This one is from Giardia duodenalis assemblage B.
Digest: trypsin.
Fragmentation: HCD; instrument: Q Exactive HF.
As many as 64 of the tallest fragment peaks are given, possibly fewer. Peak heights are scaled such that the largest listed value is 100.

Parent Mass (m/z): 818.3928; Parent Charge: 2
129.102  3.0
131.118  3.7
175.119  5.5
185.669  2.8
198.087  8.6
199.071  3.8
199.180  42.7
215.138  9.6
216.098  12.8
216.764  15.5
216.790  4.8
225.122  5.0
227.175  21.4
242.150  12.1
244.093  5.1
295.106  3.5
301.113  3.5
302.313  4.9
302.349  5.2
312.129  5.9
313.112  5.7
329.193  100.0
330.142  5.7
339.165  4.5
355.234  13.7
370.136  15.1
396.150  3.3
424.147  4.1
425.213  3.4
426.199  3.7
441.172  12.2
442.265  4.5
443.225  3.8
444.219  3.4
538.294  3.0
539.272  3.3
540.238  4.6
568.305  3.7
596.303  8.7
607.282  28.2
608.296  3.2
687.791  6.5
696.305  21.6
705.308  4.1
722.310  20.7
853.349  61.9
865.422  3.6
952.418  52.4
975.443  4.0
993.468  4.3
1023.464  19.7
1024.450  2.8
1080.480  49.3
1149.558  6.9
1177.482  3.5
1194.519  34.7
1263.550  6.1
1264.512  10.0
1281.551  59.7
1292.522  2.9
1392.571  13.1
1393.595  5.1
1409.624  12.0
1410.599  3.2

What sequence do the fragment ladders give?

Neutral precursor mass: 1634.771 Da, from m/z 818.3928 at charge 2+.

From the C-terminus, the y series, with water plus one proton (19.018) as its origin:
y1 175.119: +156.101 = R
y3 329.193: +154.074 = a gap (could be G + P, in either order)
y4 444.219: +115.026 = D
y5 607.282: +163.063 = Y
y6 722.310: +115.028 = D
y7 853.349: +131.039 = M
y8 952.418: +99.069 = V
y9 1023.464: +71.046 = A
y10 1080.480: +57.016 = G
y11 1194.519: +114.039 = N
y12 1281.551: +87.032 = S
Last y ion to MH+: 354.23 = a stretch that the mass alone does not identify

The b ladder begins at 1.007 (a proton) and is read from the N-terminus:
b2 227.175: +226.168 = a mass that would fit L/I + L/I
b3 355.234: +128.059 = Q
b4 442.265: +87.031 = S

From these steps alone: <226.168>QSNGAVMDYD<154.074>R.

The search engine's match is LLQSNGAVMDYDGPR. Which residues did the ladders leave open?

LL weighs 226.168, for the gap of 226.168.
GP weighs 154.074, for the gap of 154.074.
The whole peptide comes to 1634.772 Da, against 1634.771 measured.

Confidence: very high, 99%
What each peak is:
y1: 175.119
y3: 329.193
y4: 444.219
y5: 607.282
y6: 722.310
y7: 853.349
y8: 952.418
y9: 1023.464
y10: 1080.480
y11: 1194.519
y12: 1281.551
y13++: 705.308
b2: 227.175
b3: 355.234
b4: 442.265
y11-NH3: 1177.482
y12-H2O: 1263.550
y13-NH3: 1392.571
y13-H2O++: 696.305
b5-H2O: 538.294
b6-NH3: 596.303
a2: 199.180
int QS-H2O: 198.087
int QS: 216.098
int LQ: 242.150
int QSN-H2O: 312.129
int QSN: 330.142
int LQSN: 443.225